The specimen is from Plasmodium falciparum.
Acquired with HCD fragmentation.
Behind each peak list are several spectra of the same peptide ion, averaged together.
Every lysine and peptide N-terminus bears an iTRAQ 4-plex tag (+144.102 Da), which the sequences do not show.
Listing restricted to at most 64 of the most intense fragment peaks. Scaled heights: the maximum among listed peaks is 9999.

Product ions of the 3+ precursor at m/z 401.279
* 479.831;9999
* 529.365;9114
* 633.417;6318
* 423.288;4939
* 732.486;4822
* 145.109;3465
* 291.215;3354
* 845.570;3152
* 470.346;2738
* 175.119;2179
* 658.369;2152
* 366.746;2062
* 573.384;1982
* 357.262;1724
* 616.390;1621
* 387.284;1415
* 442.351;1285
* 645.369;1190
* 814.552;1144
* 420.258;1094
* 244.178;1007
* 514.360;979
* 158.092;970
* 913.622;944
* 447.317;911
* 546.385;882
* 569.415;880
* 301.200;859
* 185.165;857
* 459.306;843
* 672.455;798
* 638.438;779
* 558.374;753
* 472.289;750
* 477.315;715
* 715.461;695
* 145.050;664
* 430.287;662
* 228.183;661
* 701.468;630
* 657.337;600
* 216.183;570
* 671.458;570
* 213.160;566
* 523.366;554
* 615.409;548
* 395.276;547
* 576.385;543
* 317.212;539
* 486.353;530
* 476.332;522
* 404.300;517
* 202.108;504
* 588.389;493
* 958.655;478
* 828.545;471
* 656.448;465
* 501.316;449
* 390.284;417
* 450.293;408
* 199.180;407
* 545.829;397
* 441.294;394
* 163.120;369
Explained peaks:
y1 +R 175.119
y2 +K 447.317
y3 +V 546.385
y4 +S 633.417
y4++ 317.212
y5 +V 732.486
y5++ 366.746
y6 +L 845.570
y6++ 423.288
y7 +L 958.655
y7++ 479.831
b1 +V 244.178
b2 +L 357.262
b3 +L 470.346
b4 +V 569.415
b5 +S 656.448
b7++ +VK 514.360
y1-NH3 158.092
y2-NH3 430.287
y4-H2O 615.409
y4-NH3 616.390
y5-NH3 715.461
y6-NH3 828.545
b5-H2O 638.438
a1 216.183
a3 442.351
precursor-H2O+++ 395.276
int. LV-CO 185.165
int. LV 213.160
int. SVK-H2O 441.294
int. SVK 459.306
int. VSVK 558.374
tag ion 145.109
Best candidate: VLLVSVKR
How sure: 99%
Molecular formula: C50[13C]6H104N14[15N]2O12
Calculated mass: 1200.8162 Da
Explained intensity: 63%
From protein: DNA/RNA-binding protein ALBA4 (ALBA4, A0A5K1K8Y8)
Residues: 24-31
Organism: Plasmodium falciparum